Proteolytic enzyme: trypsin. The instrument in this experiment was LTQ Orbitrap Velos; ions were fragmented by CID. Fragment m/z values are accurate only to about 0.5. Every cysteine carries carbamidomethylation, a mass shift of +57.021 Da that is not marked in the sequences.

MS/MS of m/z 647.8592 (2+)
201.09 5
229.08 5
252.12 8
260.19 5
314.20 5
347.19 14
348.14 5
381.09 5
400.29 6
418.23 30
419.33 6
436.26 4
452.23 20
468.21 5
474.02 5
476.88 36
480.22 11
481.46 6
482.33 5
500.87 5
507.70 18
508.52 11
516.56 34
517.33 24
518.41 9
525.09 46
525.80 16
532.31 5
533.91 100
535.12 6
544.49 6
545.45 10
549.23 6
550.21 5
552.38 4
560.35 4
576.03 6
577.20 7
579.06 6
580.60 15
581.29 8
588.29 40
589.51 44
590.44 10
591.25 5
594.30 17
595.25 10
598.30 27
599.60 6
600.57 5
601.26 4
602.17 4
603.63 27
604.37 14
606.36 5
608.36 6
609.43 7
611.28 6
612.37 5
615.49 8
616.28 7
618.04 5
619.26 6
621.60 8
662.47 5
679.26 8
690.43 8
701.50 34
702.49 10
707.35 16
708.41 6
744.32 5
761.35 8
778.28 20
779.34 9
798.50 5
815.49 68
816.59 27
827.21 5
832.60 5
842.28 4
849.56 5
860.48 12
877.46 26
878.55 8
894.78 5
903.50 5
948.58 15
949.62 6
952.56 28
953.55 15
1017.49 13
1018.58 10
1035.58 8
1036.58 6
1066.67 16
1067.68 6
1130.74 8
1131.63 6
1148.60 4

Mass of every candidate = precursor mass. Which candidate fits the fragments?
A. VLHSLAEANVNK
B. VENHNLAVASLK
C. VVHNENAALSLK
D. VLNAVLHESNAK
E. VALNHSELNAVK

Candidate B: VENHNLAVASLK. Match counts for b and y ions: 8 for A, 21 for B, 12 for C, 5 for D and 6 for E.

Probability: 99%
Peak identities: y2 (260.19), y3 (347.19), y4 (418.23), y5 (517.33), y6 (588.29), y7 (701.50), y8 (815.49), y9 (952.56), y9++ (476.88), y10 (1066.67), y10++ (533.91), y11++ (598.30), b2 (229.08), b4 (480.22), b5 (594.30), b6 (707.35), b7 (778.28), b8 (877.46), b9 (948.58), b10 (1035.58), b11 (1148.60), y4-H2O (400.29), y8-NH3 (798.50), y11-H2O++ (589.51), b5-NH3 (577.20), b7-NH3 (761.35), b8-NH3 (860.48), b10-H2O (1017.49), a2 (201.09), a4 (452.23), y4 isotope (419.33), y5 isotope (518.41), y7 isotope (702.49), b6 isotope (708.41), b7 isotope (779.34), y8 isotope (816.59), b8 isotope (878.55), b9 isotope (949.62), y9 isotope (953.55), b10-H2O isotope (1018.58), b10 isotope (1036.58), y10 isotope (1067.68)